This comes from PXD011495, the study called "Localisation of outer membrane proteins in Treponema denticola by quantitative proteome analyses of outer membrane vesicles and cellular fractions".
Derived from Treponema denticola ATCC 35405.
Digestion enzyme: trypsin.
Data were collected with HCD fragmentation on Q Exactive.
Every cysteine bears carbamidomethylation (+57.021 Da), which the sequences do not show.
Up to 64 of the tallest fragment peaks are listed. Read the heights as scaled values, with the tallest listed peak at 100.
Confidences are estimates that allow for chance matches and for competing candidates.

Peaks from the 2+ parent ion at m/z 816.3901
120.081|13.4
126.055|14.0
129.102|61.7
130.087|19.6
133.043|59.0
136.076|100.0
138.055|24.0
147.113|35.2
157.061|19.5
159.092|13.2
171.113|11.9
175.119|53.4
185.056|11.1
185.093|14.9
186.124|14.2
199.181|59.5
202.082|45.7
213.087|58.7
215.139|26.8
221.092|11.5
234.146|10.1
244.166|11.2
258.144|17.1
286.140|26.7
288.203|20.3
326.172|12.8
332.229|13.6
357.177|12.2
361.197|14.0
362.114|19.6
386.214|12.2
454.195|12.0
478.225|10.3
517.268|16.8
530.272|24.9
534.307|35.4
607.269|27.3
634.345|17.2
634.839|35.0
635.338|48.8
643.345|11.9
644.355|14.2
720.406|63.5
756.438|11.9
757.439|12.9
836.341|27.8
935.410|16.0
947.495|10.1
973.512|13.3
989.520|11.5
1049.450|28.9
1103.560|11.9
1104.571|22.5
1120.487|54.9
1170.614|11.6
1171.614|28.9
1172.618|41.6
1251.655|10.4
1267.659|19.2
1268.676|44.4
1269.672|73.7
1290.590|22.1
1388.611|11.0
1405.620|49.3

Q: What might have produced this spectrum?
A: IIDGIANVNDETSDR (fairly high, 90%)

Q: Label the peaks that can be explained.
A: 175.12 y1 +R, 478.23 y4 +TSD, 607.27 y5 +E, 836.34 y7 +ND, 935.41 y8 +V, 1049.45 y9 +N, 1120.49 y10 +A, 1290.59 y12 +GI, 1405.62 y13 +D, 199.18 a2, 286.14 internal IDG, 357.18 internal DGIA

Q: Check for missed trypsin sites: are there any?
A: Zero missed sites.